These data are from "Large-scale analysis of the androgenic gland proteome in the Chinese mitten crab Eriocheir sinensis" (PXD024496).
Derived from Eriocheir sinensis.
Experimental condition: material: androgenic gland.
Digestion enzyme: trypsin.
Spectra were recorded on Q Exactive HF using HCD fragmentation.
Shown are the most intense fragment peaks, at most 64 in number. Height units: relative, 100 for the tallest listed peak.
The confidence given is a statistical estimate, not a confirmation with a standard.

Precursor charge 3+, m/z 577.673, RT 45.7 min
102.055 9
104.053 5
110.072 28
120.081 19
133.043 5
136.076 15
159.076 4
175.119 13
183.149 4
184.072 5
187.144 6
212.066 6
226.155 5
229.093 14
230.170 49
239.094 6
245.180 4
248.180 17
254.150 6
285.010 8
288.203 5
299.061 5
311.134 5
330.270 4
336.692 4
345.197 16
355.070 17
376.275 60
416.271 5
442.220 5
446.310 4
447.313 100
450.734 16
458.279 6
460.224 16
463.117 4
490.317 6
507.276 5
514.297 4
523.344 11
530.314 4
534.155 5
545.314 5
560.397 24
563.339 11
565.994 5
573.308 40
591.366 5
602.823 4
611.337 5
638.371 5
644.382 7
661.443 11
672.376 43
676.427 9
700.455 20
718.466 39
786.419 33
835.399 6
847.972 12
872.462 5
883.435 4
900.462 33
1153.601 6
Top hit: [TMT6plex]-N[Deamidated]DLVNNLGTIAK[TMT6plex] [0.99]
Calculated mass: 1729.9980 Da
Cleavages seen: 11 of 11
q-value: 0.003
Protein match: Heat shock protein 83 (HSP90, A0AAF0YZZ3)
Protein positions: 155-166
Labelled peaks:
159.08  internal GT
229.09  internal NN
230.17  tag ion
345.20  b1
376.28  y1
447.31  y2
460.22  b2
545.31  a3
560.40  y3
573.31  b3
644.38  a4
661.44  y4
672.38  b4
700.46  y5-H2O
718.47  y5
786.42  b5
872.46  a6
883.44  b6-NH3
900.46  b6
1153.60  b9-H2O